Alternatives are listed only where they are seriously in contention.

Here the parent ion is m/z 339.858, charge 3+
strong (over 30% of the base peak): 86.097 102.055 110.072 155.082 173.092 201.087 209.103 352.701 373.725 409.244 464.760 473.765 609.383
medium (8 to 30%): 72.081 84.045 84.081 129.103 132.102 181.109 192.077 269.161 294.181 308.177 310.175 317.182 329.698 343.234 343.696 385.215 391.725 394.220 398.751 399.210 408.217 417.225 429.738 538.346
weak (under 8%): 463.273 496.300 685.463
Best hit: AEAHARIHL
Confidence: very high
Calculated monoisotopic mass: 1016.5516 Da
Share of listed intensity explained: 67%
Bonds covered: 7 of 8
Protein match: DNA replication licensing factor MCM2 (MCM2, P49736)
Protein's organism: Homo sapiens
Order taken from the database: R6-I7
Identified fragments: 84.045 is imm. E-H2O, 86.097 is imm. L/I, 102.055 is imm. E, 110.072 is imm. H, 132.102 is y1, 173.092 is a2, 181.109 is int. AH-CO, 201.087 is b2, 209.103 is int. AH, 269.161 is y2, 373.725 is y6 2+, 409.244 is y7 2+, 464.760 is y8-H2O 2+, 473.765 is y8 2+, 538.346 is y4, 609.383 is y5

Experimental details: The biological source of the sample is Homo sapiens. Conditions of this sample: strain: HMy2.C1R transfected with HLA-B*40:02; material: B lymphoblastoid cells; extract: HLA class I-bound peptides (W6/32 immunoaffinity, acid elution). Enzyme field: none; sample not digested. These are HCD spectra acquired on Q Exactive.